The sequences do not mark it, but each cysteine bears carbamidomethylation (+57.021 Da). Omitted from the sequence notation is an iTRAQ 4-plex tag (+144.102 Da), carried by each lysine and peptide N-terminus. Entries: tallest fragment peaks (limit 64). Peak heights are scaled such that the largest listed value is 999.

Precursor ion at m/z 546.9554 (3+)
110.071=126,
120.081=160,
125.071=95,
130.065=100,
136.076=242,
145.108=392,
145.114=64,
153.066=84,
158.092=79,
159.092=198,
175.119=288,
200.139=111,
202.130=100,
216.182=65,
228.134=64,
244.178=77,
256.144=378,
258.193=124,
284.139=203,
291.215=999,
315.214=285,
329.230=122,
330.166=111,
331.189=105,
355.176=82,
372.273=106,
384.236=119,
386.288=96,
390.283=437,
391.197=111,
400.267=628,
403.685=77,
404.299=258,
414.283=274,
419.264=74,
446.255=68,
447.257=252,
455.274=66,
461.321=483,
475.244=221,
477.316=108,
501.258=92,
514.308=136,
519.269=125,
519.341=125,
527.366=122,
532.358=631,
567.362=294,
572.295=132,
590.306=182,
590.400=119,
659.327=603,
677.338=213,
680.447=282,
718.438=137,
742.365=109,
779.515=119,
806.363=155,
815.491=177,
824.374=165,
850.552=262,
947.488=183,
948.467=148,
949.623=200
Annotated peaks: 291.215 = y1 +K, 390.283 = y2 +V, 461.321 = y3 +A, 532.358 = y4 +A, 718.438 = y5 +W, 815.491 = y6 +P, 331.189 = b1 +W, 519.269 = b3 +TS, 590.306 = b4 +A, 677.338 = b5 +S, 824.374 = b6 +M(+15.99), 372.273 = y2-H2O, 501.258 = b3-H2O, 572.295 = b4-H2O, 659.327 = b5-H2O, 806.363 = b6-H2O, 355.176 = int. PWA, 159.092 = imm W, 145.108 = whole tag
Peptide call: WTSASM(+15.99)PWAAVK - confident
Molecular formula: C70[13C]6H115N17[15N]2O19S
Monoisotopic mass: 1637.8479 Da
Matched intensity: 42%
Backbone bonds with an ion: 10 of 11
Protein's organism: Mus musculus
Observed mass: 1637.844 Da

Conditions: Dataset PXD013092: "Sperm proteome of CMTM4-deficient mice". The sample was obtained from Mus musculus. Experimental condition: material: sperm; itraq mix: Cmtm4 knockout and wild type. The digestion used trypsin. The instrument used was Q Exactive.